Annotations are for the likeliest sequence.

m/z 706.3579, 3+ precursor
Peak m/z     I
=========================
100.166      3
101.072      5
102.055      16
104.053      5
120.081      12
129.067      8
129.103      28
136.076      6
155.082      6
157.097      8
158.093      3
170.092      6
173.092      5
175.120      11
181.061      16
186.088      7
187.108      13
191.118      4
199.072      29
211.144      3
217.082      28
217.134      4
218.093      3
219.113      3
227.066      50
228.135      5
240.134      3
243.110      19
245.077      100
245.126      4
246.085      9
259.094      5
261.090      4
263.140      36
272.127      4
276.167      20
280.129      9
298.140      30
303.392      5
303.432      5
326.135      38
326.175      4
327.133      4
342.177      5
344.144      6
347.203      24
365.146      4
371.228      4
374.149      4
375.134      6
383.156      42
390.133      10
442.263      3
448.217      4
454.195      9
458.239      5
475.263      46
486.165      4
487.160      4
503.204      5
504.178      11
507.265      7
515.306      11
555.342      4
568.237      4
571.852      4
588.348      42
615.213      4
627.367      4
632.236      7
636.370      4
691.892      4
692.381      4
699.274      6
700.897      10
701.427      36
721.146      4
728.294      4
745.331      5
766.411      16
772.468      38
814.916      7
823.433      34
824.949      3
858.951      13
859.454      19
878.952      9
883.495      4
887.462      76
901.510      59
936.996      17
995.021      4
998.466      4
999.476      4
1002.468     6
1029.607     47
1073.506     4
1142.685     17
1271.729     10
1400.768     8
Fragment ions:
* 175.120 = y1+
* 276.167 = y2+
* 347.203 = y3+
* 475.263 = y4+
* 588.348 = y5+
* 701.427 = y6+
* 772.468 = y7+
* 901.510 = y8+
* 1029.607 = y9+
* 515.306 = y9++
* 1142.685 = y10+
* 571.852 = y10++
* 1271.729 = y11+
* 636.370 = y11++
* 1400.768 = y12+
* 700.897 = y12++
* 766.411 = y13++
* 823.433 = y14++
* 858.951 = y15++
* 887.462 = y16++
* 936.996 = y17++
* 245.077 = b2+
* 344.144 = b3+
* 158.093 = y1-NH3+
* 458.239 = y4-NH3+
* 883.495 = y8-H2O+
* 627.367 = y11-H2O++
* 691.892 = y12-H2O++
* 692.381 = y12-NH3++
* 814.916 = y14-NH3++
* 878.952 = y16-NH3++
* 227.066 = b2-H2O+
* 326.135 = b3-H2O+
* 383.156 = b4-H2O+
* 454.195 = b5-H2O+
* 568.237 = b6-H2O+
* 699.274 = b7-H2O+
* 102.055 = a1+
* 217.082 = a2+
* 129.067 = GA internal
* 129.103 = VG-CO internal
* 155.082 = AT-H2O internal
* 157.097 = VG internal
* 173.092 = AT internal
* 186.088 = AN internal
* 228.135 = VGA internal
* 243.110 = GAN internal
* 259.094 = EE internal
* 261.090 = ME internal
* 272.127 = DVG internal
* 342.177 = VGAN internal
* 371.228 = EIK internal
* 374.149 = GANM internal
* 375.134 = NME internal
* 390.133 = MEE internal
* 442.263 = IKEA internal
* 504.178 = NMEE internal
* 101.072 = imm. Q
* 104.053 = imm. M
* 859.454 = y15++ M+1
Suggested sequence: EDVGANMEEIKEALIQATR 99%
Mods: none | Calculated monoisotopic mass: 2116.0470 Da | Matched intensity: 78% | Backbone bonds with an ion: 17 of 18 | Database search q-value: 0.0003 | Species: Mus musculus

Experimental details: Species in the dataset: Homo sapiens and Mus musculus. The digestion used trypsin. Fragmentation = HCD.